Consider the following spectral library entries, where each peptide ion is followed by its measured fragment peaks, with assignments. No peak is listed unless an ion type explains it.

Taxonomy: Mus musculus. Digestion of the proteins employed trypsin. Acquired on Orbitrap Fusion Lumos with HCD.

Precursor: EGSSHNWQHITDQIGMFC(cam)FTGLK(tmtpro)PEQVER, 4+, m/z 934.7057
110.071 77 immonium H
120.081 16 immonium F
175.119 25 y1
480.184 14 b5-H2O
498.195 13 b5
523.217 31 b9-H2O++
531.290 16 y4
532.221 48 b9++
588.763 15 b10++
594.228 20 b6-H2O
612.238 14 b6
680.401 24 y9++
687.796 29 b12-H2O++
696.802 39 b12++
730.925 22 y10++
751.825 20 b13-H2O++
757.385 100 y6
760.831 30 b13++
780.307 15 b7-H2O
798.319 17 b7
804.459 21 y11++
884.474 34 y12++
908.367 33 b8-H2O
909.358 17 b8-NH3
926.377 50 b8
958.009 32 y13++
1045.428 14 b9-H2O
1052.040 58 y15++
1063.435 23 b9
1108.582 13 y16++
1359.794 16 y9
1460.842 13 y10
Confidence: secure

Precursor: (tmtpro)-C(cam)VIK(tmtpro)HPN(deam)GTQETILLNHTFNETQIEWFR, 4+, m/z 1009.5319
110.071 73 immonium H
175.119 38 y1
465.245 29 b1
508.267 43 y3
555.353 52 b4++
564.313 28 b2
623.883 100 b5++
625.341 20 b11+++
625.677 31 b11+++ 13C
637.312 17 y4
659.025 53 b12+++
677.401 26 b3
696.719 24 b13+++
729.921 24 b7++
730.424 34 b7++ 13C
750.393 16 y5
937.512 18 b11++
938.011 31 b11++ 13C
979.029 24 b12-H2O++
979.508 57 y7
988.031 29 b12++
1036.068 24 b13-NH3++
1044.573 32 b13++
1101.113 23 b14++
1101.616 42 b14++ 13C
1108.544 19 y8
1222.585 43 y9
1246.748 20 b5
1369.657 63 y10
1470.705 50 y11
1607.764 20 y12
1721.807 19 y13
Confidence: probable